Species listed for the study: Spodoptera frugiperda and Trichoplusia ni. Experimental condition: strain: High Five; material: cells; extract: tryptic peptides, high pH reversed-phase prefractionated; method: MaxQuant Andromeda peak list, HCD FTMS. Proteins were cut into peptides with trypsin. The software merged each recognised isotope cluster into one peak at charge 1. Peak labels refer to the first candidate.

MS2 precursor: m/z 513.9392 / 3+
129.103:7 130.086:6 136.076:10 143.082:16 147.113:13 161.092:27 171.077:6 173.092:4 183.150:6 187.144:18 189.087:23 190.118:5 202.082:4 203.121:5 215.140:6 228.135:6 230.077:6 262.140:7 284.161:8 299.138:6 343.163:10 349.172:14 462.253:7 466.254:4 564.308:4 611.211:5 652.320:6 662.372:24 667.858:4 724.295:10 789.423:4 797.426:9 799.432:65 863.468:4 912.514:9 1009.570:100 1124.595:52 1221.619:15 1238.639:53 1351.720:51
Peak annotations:
147.113	y1
262.140	y2
349.172	y3
462.253	y4
662.372	y6
799.432	y7
912.514	y8
1009.570	y9
1124.595	y10
1238.639	y11
1351.720	y12
189.087	b2
129.103	y1-18
130.086	y1-17
1221.619	y11-17
667.858	y12-17^2+
171.077	b2-18
284.161	b3-18
161.092	a2
187.144	internal-TL-28
202.082	internal-ND-28
215.140	internal-TL
228.135	internal-LN
230.077	internal-ND
343.163	internal-LND
Suggested sequence: STLNDPIHVTISDK - high
Mods: none | Molecular formula: C66H110N18O24 | Precursor mass error: +1.1 ppm | Explained intensity: 85% | Cleavages seen: 11 of 13 | Protein match: ATP-dependent RNA helicase DHX30-like (LOC113499703, A0A7E5W767) | Taxon: Trichoplusia ni | Order taken from the database: S1-T2, V9-T10